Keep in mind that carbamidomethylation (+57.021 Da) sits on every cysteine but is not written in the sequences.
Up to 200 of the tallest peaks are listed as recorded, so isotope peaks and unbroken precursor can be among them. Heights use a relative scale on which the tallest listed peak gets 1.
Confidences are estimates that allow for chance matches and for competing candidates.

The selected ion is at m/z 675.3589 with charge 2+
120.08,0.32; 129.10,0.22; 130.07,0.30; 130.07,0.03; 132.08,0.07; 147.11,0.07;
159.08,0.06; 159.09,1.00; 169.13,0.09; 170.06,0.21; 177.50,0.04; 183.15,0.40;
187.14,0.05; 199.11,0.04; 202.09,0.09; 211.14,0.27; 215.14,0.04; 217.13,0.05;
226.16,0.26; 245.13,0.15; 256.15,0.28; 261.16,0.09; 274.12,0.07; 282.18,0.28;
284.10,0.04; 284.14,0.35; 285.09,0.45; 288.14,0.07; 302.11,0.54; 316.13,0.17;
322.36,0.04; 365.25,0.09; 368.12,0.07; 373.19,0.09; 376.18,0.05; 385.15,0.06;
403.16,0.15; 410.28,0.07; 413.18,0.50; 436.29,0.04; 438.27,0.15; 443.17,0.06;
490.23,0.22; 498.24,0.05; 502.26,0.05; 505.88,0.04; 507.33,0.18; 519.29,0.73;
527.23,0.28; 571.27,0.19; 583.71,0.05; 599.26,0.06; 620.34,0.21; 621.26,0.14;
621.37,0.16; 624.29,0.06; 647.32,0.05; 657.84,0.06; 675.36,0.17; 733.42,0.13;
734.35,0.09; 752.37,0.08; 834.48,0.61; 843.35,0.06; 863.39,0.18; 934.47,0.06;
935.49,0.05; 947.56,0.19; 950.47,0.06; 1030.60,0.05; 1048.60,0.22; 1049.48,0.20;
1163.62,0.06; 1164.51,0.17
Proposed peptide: WDTITLTPFQK
Posterior probability: 99%
Formula: C64H96N14O18; Calculated mass: 1348.7027 Da; Share of listed intensity explained: 41%; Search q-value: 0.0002; Measured neutral mass: 1348.703 Da; Order not fixed by the main ion series: P8-Q10
Peak labels: 120.08 = imm F; 129.10 = y1-H2O; 147.11 = y1; 159.09 = imm W; 274.12 = a2; 284.10 = b2-H2O; 302.11 = b2; 373.19 = PFQ internal; 385.15 = b3-H2O; 403.16 = b3; 498.24 = b4-H2O; 502.26 = y4-NH3; 519.29 = y4; 620.34 = y5; 675.36 = prec^2+; 733.42 = y6; 834.48 = y7; 947.56 = y8; 1030.60 = y9-H2O; 1048.60 = y9; 1163.62 = y10

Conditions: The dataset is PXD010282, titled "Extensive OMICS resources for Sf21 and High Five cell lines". Species in the dataset: Spodoptera frugiperda and Trichoplusia ni. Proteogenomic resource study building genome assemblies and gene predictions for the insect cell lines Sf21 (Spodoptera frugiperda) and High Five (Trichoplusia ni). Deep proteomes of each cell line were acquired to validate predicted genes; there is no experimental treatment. Conditions of this sample: strain: High Five; material: cells; extract: tryptic peptides, high pH reversed-phase prefractionated; method: MaxQuant Andromeda peak list, HCD FTMS. For digestion, trypsin was used. Processing: isotope clusters collapsed and converted to charge 1; other peaks left as measured.